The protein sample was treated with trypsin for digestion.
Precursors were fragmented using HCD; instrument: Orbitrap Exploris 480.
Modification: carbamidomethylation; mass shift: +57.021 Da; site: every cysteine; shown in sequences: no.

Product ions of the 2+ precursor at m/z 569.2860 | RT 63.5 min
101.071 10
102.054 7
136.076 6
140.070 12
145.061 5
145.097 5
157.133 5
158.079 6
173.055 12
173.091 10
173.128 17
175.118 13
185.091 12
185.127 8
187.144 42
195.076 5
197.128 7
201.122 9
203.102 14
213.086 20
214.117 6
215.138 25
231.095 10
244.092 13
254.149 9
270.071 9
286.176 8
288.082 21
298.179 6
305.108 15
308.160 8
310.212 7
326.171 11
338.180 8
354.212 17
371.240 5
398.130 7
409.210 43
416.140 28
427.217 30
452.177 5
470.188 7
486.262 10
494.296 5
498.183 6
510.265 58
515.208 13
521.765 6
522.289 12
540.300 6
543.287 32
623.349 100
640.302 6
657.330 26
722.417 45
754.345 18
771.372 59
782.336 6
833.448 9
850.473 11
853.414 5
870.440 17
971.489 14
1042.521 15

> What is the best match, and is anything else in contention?
DGDQVITAYR
Probability correct: 90%

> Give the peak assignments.
y1 175.118
y2 338.180
y4 510.265
y5 623.349
y6 722.417
y7 850.473
b2 173.055
b3 288.082
b4 416.140
b5 515.208
y7-NH3 833.448
b3-H2O 270.071
b4-H2O 398.130
b5-NH3 498.183
a2 145.061
int ITA 286.176
Imm-Q 101.071
Imm-Y 136.076

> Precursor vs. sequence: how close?
The error is +9.9 ppm relative to the theoretical m/z of 569.2804.

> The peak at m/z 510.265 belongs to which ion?
Identity of m/z 510.265: y4 - the last 4 residues (TAYR), charge 1+.